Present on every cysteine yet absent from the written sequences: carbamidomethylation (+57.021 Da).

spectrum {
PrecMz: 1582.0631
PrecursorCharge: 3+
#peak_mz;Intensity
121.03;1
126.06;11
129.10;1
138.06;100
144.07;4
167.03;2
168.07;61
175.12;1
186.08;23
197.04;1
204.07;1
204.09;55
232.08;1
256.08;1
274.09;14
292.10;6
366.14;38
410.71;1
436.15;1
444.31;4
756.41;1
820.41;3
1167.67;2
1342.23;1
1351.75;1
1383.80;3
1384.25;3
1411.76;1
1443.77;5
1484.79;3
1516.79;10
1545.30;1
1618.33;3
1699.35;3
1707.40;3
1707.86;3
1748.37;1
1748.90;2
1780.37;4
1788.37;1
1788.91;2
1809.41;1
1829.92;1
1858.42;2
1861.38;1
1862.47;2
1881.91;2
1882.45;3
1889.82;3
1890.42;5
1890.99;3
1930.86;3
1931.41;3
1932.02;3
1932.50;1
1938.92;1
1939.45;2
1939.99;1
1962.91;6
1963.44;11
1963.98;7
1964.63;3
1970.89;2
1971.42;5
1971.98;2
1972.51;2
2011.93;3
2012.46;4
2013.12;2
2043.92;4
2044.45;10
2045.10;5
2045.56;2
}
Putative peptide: none found
Observed mass: 4743.167 Da

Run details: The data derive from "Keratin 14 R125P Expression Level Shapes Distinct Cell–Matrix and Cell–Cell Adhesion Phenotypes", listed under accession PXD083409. The analysed material came from Homo sapiens. Cells grown 72 h, crosslinked with DTBP, lysed in RIPA, cell bodies washed off, adhesion complexes scraped, acetone-precipitated, in-gel trypsin digested; nanoLC-MS/MS (UltiMate 3000, Q Exactive HF, 60 min gradient), Mascot/Scaffold spectral counting. Conditions of this sample: material: integrin adhesion complexes from keratinocytes; time: 72 h culture; extract: DTBP-crosslinked integrin adhesion complex isolation, in-gel trypsin digestion. Enzymatic digestion was performed using trypsin. The instrument used was Q Exactive HF.